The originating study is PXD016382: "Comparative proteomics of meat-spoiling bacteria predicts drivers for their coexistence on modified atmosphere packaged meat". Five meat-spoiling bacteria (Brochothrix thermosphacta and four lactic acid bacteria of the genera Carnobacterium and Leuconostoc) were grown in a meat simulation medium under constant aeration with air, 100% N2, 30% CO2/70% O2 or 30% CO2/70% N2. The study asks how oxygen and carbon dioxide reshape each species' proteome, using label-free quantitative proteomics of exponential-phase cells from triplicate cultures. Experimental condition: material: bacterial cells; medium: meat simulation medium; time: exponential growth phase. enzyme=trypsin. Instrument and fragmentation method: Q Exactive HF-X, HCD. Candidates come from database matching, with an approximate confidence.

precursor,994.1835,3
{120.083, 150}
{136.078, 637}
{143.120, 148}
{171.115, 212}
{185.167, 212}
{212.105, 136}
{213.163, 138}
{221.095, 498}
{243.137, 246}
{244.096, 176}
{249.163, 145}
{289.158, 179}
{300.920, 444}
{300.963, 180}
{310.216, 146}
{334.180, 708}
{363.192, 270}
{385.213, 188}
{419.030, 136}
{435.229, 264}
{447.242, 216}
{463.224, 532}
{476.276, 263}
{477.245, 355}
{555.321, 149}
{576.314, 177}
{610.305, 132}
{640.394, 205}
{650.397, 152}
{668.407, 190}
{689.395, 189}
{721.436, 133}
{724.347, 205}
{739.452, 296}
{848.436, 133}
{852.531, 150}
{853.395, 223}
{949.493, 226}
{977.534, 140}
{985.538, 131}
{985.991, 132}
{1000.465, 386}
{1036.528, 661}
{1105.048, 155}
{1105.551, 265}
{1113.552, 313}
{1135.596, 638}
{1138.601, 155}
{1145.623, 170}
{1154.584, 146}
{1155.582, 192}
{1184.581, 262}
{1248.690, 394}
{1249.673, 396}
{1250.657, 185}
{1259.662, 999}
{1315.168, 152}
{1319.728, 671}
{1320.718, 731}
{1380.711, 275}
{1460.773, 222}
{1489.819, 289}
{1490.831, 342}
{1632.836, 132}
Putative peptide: YGIEPLVTINHFDTPVALFENYGGWK
P(correct): 0.99
PTMs: none
Molecular formula: C142H202N32O39
Monoisotopic mass: 2979.4807 Da
Precursor error: +16.1 ppm
Intensity explained: 39%
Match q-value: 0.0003
Measured neutral mass: 2979.529 Da
Assigned peaks: 447.242 is y4; 610.305 is y5; 724.347 is y6; 853.395 is y7; 1000.465 is y8; 1113.552 is y9; 1184.581 is y10; 1380.711 is y12; 1105.048 is y19++; 1154.584 is y20++; 1259.662 is y22++; 221.095 is b2; 334.180 is b3; 463.224 is b4; 1250.657 is y22-H2O++; 1315.168 is y23-H2O++; 435.229 is a4; 310.216 is internal PLV; 120.083 is F immonium; 136.078 is Y immonium; 1105.551 is y19++ isotope